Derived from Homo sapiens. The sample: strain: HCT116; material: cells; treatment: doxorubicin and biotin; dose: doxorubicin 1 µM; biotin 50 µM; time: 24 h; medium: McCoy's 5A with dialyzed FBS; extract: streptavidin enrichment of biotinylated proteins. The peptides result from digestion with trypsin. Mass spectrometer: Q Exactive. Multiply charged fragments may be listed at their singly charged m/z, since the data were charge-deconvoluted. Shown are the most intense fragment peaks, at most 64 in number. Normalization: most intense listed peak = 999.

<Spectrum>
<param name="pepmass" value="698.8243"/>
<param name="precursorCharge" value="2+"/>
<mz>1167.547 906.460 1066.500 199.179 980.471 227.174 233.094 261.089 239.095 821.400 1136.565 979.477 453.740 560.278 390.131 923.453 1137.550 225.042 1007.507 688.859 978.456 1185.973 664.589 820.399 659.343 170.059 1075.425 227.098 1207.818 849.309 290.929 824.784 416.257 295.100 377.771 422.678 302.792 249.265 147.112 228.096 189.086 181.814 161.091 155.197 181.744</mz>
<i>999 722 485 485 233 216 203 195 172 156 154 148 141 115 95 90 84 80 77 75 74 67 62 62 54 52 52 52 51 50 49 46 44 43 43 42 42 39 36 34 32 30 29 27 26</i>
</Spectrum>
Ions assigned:
416.257	y(3)
906.460	y(7)
453.740	y(7)^2
1007.507	y(8)
1136.565	y(9)
261.089	b(2)
390.131	b(3)
560.278	y(9)-17^2
233.094	a(2)
Proposed peptide: MEETPTEYLQR (prob. 0.90)
Calculated monoisotopic mass: 1395.6340 Da | Precursor error: +0.0 ppm | Intensity explained: 29% | Bond coverage: 4 of 10 | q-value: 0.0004 | From protein: ATP-binding cassette sub-family F member 1 (ABCF1, Q8NE71) | Precursor neutral mass: 1395.634 Da | Residues whose order the peaks leave open: M1-E2, P5-Y8, L9-R11